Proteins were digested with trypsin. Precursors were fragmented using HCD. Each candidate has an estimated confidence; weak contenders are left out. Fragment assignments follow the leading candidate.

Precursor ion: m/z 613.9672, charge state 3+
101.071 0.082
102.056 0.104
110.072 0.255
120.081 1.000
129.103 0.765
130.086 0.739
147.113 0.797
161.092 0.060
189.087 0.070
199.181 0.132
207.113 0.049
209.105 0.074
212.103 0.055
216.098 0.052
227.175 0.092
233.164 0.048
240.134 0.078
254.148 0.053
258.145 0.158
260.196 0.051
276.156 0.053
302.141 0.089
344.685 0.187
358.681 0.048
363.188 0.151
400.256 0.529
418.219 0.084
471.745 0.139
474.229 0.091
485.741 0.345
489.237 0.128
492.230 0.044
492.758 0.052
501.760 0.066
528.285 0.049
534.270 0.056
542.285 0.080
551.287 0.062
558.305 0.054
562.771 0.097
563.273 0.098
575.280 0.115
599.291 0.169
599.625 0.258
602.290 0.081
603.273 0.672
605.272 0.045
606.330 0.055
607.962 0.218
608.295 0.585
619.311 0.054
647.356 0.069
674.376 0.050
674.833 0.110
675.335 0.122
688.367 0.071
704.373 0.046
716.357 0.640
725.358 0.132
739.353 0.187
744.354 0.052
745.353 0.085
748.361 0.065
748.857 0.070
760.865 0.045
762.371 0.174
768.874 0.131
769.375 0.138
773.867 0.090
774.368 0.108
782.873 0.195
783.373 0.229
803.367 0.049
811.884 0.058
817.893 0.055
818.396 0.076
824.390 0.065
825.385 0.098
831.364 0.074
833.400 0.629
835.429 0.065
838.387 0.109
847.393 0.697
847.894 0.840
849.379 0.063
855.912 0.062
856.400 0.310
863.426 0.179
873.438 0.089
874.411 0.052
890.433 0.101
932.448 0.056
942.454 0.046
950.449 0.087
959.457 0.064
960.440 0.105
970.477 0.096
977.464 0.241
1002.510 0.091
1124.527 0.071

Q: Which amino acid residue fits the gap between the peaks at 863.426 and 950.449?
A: Difference 87.023, in line with serine (S) (residue mass 87.032).

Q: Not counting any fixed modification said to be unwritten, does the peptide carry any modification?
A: No modifications to list.

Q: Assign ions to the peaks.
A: 147.113 y1, 276.156 y2, 363.188 y3, 492.230 y4, 762.371 y6, 890.433 y7, 977.464 y8, 489.237 y8 2+, 1124.527 y9, 562.771 y9 2+, 619.311 y10 2+, 748.361 y12 2+, 189.087 b2, 474.229 b4, 603.273 b5, 302.141 b5 2+, 716.357 b6, 358.681 b6 2+, 863.426 b7, 950.449 b8, 674.833 b11 2+, 739.353 b12 2+, 782.873 b13 2+, 847.393 b14 2+, 129.103 y1-H2O, 130.086 y1-NH3, 258.145 y2-H2O, 745.353 y6-NH3, 959.457 y8-H2O, 960.440 y8-NH3, 817.893 y13-NH3 2+, 932.448 b8-H2O, 773.867 b13-H2O 2+, 838.387 b14-H2O 2+, 161.092 a2, 575.280 a5, 688.367 a6, 835.429 a7, 607.962 prec-H2O 3+, 608.295 prec-NH3 3+, 216.098 internal SQ, 101.071 imm Q, 102.056 imm E, 120.081 imm F, 563.273 y9 2+ M+1, 675.335 b11 2+ M+1, 748.857 y12 2+ M+1, 774.368 b13-H2O 2+ M+1, 783.373 b13 2+ M+1, 818.396 y13-NH3 2+ M+1, 847.894 b14 2+ M+1

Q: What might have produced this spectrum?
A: TSREEIFSQNRESEK, firm, 99%

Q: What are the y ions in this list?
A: y1, y2, y3, y4, y6, y7, y8, y9, y10 and y12.